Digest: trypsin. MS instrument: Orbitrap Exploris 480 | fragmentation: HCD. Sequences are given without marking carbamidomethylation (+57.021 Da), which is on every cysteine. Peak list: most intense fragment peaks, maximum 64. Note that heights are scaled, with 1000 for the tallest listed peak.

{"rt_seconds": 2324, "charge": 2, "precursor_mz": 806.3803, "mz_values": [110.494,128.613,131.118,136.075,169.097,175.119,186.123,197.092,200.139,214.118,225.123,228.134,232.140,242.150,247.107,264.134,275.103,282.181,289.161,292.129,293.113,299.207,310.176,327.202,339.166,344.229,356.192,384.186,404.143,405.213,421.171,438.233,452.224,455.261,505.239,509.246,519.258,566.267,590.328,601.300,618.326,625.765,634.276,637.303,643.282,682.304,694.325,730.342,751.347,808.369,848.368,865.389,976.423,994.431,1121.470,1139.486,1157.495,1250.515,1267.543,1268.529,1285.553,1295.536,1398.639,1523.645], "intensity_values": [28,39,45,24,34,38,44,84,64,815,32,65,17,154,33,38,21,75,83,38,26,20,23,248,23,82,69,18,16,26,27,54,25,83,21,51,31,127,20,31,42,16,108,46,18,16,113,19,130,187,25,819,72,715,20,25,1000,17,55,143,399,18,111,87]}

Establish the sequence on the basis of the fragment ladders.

The neutral mass of the precursor (m/z 806.3803, 2+) is 1610.746 Da.

y ions in order from the C-terminus, measured from water plus a proton (19.018):
y1 175.119: +156.101 = R
y2 232.140: +57.021 = G
y3 289.161: +57.021 = G
y4 452.224: +163.063 = Y
y5 509.246: +57.022 = G
y6 566.267: +57.021 = G
y7 637.303: +71.036 = A
y8 694.325: +57.022 = G
y9 751.347: +57.022 = G
y10 808.369: +57.022 = G
y11 865.389: +57.020 = G
y12 994.431: +129.042 = E
y13 1157.495: +163.064 = Y
y14 1285.553: +128.058 = Q
y15 1398.639: +113.086 = L/I
Difference between MH+ and the last y ion: 213.11 = possibly G + R, or N + V

Beginning at a proton (1.007), read the b ions from the N-terminus:
b2 214.118: +213.111 = possibly G + R, or N + V
b3 327.202: +113.084 = L/I
b4 455.261: +128.059 = Q
b5 618.326: +163.065 = Y

Reading, N- to C-terminus: [213.111 Da]LQYEGGGGAGGYGGR (unresolved stretches are given as masses). Each L may be isoleucine.

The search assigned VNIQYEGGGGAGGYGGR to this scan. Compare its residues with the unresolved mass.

- VN: calculated 213.111, observed 213.111
Its calculated mass is 1610.744 Da, and the precursor gives 1610.746.

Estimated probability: 0.99
Assignments: immonium Y at 136.08, y1 at 175.12, a2 at 186.12, b2-NH3 at 197.09, NI-CO internal at 200.14, b2 at 214.12, NI internal at 228.13, y2 at 232.14, IQ internal at 242.15, QY-CO internal at 264.13, YE-H2O internal at 275.10, y3 at 289.16, QY internal at 292.13, YE internal at 293.11, a3 at 299.21, b3-NH3 at 310.18, b3 at 327.20, NIQ internal at 356.19, IQY internal at 405.21, QYE internal at 421.17, b4-NH3 at 438.23, y4 at 452.22, b4 at 455.26, y5 at 509.25, NIQY internal at 519.26, y6 at 566.27, a5 at 590.33, b5-NH3 at 601.30, b5 at 618.33, y14-H2O 2+ at 634.28, y7 at 637.30, y14 2+ at 643.28, y8 at 694.33, b6-NH3 at 730.34, y9 at 751.35, y10 at 808.37, y11-NH3 at 848.37, y11 at 865.39, y12-H2O at 976.42, y12 at 994.43, y13-H2O at 1139.49, y13 at 1157.50, y14-H2O at 1267.54, y14-NH3 at 1268.53, y14 at 1285.55, y15 at 1398.64